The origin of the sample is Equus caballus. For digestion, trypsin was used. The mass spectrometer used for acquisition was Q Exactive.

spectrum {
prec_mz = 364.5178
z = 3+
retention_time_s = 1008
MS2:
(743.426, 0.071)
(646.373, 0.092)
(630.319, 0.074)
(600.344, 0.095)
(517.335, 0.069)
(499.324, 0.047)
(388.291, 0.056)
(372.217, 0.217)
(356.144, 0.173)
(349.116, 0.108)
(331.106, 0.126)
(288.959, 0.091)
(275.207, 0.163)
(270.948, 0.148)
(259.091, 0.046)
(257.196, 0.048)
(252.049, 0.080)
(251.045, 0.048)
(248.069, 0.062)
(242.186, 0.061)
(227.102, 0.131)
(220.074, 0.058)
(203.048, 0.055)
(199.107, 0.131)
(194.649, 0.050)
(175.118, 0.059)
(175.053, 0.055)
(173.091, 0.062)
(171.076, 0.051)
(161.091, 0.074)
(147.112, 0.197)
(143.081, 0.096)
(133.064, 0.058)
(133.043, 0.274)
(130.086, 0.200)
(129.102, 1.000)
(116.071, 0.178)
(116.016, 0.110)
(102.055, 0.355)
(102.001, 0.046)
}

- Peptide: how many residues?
  Number of residues: 9.

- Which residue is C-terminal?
  It is lysine (K).

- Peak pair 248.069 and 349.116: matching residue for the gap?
  Observed difference: 101.047. Matching residue: threonine (T). Residue mass: 101.048.

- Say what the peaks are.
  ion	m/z
y1 +K	147.112
y2 +K	275.207
y3 +I	388.291
y3++	194.649
y4 +E	517.335
y5 +E	646.373
y6 +P	743.426
y6++	372.217
b2 +C[Carbamidomethyl]S	248.069
b3 +T	349.116
y1-H2O	129.102
y1-NH3	130.086
y2-H2O	257.196
y4-H2O	499.324
b3-H2O	331.106
a1	133.043
a2	220.074
internal PEE	356.144
immonium E	102.055

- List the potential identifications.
  C[Carbamidomethyl]STPEEIKK, 0.99

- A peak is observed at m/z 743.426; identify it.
  You are looking at y6 at m/z 743.426, which corresponds to the last 6 residues (PEEIKK), charge 1+.

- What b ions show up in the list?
  b2 and b3.